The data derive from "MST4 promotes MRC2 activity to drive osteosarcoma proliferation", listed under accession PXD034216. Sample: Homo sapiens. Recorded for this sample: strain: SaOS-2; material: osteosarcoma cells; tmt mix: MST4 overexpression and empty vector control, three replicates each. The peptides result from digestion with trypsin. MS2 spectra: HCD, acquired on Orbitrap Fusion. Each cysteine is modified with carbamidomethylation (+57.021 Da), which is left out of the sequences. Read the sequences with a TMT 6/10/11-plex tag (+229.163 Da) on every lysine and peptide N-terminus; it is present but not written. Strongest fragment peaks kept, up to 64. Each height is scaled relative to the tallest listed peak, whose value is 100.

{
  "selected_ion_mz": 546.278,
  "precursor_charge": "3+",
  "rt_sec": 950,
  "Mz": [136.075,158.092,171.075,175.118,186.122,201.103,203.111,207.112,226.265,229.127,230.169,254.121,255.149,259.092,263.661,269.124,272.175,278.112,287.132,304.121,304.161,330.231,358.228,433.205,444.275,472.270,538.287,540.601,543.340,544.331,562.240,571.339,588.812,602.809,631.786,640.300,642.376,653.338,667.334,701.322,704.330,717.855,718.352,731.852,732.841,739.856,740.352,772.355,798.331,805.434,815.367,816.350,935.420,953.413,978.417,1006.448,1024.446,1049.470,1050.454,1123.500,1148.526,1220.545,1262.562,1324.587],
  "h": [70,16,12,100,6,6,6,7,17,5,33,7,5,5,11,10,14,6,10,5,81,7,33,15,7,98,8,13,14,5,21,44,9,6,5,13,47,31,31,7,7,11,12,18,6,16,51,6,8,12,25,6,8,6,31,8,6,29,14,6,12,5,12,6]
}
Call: QNVAYNREEER
Reliability: 0.99
Mods: only the fixed ones
Formula: C65[13C]4H110N21[15N]O24
Share of listed intensity explained: 72%
Bond coverage: 10 of 10
Source protein: Receptor-interacting serine/threonine-protein kinase 1 (RIPK1, Q13546)
Location: 401-411
Explained peaks: 175.118 is y1 | 304.161 is y2 | 433.205 is y3 | 562.240 is y4 | 718.352 is y5 | 640.300 is y10^2+ | 358.228 is b1 | 472.270 is b2 | 571.339 is b3 | 642.376 is b4 | 805.434 is b5 | 538.287 is b7^2+ | 602.809 is b8^2+ | 667.334 is b9^2+ | 731.852 is b10^2+ | 158.092 is y1-NH3 | 287.132 is y2-NH3 | 701.322 is y5-NH3 | 815.367 is y6-NH3 | 978.417 is y7-NH3 | 1049.470 is y8-NH3 | 1148.526 is y9-NH3 | 1262.562 is y10-NH3 | 631.786 is y10-NH3^2+ | 330.231 is a1 | 444.275 is a2 | 543.340 is a3 | 540.601 is prec-NH3^3+ | 259.092 is internal-EE | 278.112 is internal-YN | 136.075 is imm Y | 230.169 is intact tag